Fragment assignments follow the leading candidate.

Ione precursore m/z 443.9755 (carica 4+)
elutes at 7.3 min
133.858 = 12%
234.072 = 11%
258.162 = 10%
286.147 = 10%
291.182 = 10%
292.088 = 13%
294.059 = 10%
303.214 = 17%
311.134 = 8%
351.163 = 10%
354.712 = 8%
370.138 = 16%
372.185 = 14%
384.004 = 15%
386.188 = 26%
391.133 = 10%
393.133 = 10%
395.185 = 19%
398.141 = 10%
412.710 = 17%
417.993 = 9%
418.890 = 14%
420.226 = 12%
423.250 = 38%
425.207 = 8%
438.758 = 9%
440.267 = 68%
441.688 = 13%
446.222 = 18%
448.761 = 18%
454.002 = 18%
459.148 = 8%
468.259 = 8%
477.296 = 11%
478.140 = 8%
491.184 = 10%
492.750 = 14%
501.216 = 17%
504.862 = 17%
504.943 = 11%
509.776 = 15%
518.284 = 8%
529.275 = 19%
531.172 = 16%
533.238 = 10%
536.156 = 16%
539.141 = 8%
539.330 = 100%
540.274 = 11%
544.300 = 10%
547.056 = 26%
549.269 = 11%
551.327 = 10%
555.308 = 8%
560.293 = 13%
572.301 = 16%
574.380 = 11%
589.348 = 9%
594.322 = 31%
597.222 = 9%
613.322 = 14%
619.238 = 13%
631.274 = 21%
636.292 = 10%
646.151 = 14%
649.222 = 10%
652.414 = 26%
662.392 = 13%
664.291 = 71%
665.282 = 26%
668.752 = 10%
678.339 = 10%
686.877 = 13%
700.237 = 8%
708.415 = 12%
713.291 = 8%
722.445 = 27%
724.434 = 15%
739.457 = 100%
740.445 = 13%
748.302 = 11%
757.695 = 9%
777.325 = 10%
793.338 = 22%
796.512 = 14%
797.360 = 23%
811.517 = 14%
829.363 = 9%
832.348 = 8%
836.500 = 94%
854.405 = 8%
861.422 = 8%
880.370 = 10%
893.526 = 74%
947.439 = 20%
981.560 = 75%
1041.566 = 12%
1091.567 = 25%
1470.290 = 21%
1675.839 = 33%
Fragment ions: 739.457: y6, 836.500: y7, 893.526: y8, 664.291: b5, 440.267: y3, 423.250: y3-NH3, 722.445: y6-NH3, 652.414: y5, 793.338: b6, 303.214: y2, 549.269: b4, 880.370: b7, 438.758: y8-NH3(2+), 555.308: y10(2+)
Putative IDs:
1. KQEYDESGPSIVHRK | 99%
Chemical formula: C76H121N23O26; Theoretical neutral mass: 1771.8853 Da; Precursor mass error: -7.0 ppm; Backbone bonds with an ion: 9 of 14; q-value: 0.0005; Precursor neutral mass: 1771.873 Da; Stretches of unproven order: K1-Y4, I11-V12, R14-K15

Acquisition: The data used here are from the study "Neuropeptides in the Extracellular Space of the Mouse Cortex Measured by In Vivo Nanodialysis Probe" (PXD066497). The sample comes from Mus musculus. The peptides under study were measured in the absence of a protease digestion step. Analysis was carried out on timsTOF Pro.